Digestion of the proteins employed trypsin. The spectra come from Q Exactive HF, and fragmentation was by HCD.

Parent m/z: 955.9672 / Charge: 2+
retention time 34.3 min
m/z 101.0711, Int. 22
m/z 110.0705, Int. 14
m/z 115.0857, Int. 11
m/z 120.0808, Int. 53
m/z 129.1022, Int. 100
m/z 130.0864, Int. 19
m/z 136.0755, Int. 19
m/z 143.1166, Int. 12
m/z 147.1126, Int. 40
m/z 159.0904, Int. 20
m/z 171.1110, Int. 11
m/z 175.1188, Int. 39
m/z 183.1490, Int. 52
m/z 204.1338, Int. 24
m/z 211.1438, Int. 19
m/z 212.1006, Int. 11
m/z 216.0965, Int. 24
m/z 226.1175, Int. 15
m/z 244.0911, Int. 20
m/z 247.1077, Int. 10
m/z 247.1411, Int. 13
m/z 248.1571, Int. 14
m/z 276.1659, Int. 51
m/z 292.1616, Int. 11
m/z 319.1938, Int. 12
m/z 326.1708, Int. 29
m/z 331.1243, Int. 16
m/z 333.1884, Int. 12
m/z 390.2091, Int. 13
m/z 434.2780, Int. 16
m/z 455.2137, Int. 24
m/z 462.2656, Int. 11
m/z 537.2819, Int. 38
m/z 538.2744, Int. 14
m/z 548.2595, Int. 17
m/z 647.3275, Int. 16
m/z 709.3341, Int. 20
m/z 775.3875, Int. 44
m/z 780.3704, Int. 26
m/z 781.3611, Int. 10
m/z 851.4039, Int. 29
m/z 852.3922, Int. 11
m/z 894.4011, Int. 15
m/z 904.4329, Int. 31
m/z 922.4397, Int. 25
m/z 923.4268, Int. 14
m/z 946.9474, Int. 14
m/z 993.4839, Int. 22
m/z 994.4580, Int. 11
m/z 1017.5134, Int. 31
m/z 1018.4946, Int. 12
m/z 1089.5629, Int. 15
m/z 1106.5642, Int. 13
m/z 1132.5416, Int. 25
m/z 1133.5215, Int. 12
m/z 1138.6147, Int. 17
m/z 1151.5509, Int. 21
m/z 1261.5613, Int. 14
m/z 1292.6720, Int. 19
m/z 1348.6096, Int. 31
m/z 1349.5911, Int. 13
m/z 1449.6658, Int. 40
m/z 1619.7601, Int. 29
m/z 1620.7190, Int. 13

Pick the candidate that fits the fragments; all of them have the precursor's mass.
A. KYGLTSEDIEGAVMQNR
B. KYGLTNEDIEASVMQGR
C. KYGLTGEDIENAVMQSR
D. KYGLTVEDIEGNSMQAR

Candidate A. b and y ions matched to peaks: 13 for A, 6 for B, 7 for C and 6 for D.

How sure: firm, 99%
Assignments: y1 = 175.1188; y4 = 548.2595; y5 = 647.3275; y7 = 775.3875; y8 = 904.4329; y9 = 1017.5134; y10 = 1132.5416; y11 = 1261.5613; y12 = 1348.6096; y13 = 1449.6658; y15 = 1619.7601; b2 = 292.1616; b4 = 462.2656; a4 = 434.2780; precursor-H2O^2 = 946.9474; imm Q = 101.0711; imm Y = 136.0755